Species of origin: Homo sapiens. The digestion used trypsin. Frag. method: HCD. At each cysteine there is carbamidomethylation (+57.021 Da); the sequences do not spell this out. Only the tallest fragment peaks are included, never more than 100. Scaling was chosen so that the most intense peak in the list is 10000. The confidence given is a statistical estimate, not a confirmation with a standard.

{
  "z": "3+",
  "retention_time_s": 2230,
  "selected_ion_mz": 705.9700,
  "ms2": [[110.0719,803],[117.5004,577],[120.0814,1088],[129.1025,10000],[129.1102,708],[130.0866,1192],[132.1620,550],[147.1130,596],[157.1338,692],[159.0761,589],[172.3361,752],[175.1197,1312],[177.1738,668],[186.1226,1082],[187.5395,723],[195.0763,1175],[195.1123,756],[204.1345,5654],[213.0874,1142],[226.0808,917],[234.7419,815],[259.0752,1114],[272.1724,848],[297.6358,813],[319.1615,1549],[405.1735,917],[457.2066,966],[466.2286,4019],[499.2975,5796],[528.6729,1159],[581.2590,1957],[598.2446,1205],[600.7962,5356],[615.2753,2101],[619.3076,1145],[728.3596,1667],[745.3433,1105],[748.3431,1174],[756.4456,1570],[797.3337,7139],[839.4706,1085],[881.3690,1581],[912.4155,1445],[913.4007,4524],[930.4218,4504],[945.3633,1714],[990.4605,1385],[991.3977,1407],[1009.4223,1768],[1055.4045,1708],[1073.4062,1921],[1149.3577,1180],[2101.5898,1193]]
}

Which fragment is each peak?
* 147.1130 = y1
* 204.1345 = y2
* 319.1615 = y3
* 466.2286 = y4
* 581.2590 = y5
* 797.3337 = y7
* 1073.4062 = y9
* 745.3433 = b7
* 930.4218 = b9
* 129.1025 = y1-H2O
* 130.0866 = y1-NH3
* 186.1226 = y2-H2O
* 1055.4045 = y9-H2O
* 912.4155 = b9-H2O
* 913.4007 = b9-NH3
* 457.2066 = b9-NH3²⁺
* 120.0814 = immonium F

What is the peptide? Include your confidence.
SDIKGEDNAIEM(+15.99)SEDFDGK
Estimated probability: 0.99

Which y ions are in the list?
y1, y2, y3, y4, y5, y7 and y9.

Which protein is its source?
Midasin (MDN1, Q9NU22), residues 4718 to 4736.